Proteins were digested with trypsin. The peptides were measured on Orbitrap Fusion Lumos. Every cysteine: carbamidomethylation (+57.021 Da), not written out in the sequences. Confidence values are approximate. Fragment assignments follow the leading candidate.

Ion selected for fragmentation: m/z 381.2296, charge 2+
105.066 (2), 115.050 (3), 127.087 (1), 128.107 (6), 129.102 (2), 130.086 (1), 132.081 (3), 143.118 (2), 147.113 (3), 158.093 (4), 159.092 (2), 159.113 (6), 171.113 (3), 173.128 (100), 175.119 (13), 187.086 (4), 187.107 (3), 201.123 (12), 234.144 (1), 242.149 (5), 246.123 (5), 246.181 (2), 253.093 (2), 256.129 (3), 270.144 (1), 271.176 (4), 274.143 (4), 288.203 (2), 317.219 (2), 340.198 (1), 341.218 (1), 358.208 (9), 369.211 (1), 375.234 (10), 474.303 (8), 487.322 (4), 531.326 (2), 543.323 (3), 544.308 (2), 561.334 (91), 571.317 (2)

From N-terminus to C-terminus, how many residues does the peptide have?
Number of residues: 7.

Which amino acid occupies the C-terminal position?
It is arginine (R).

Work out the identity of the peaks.
y1 = 175.119, y2 = 288.203, y3 = 375.234, y4 = 474.303, y5 = 561.334, b2 = 201.123, y1-NH3 = 158.093, y2-NH3 = 271.176, y3-NH3 = 358.208, y5-H2O = 543.323, y5-NH3 = 544.308, b3-H2O = 270.144, b4-H2O = 369.211, a2 = 173.128, internal-SV-CO = 159.113, internal-SV = 187.107

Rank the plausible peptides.
SISVSLR
Est. probability: 0.99

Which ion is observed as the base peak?
The peak at m/z 173.128 comes from a2, that is, the first 2 residues (SI), charge 1+, minus CO.

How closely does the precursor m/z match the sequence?
Against the calculated m/z of 381.2294, the error is +0.5 ppm.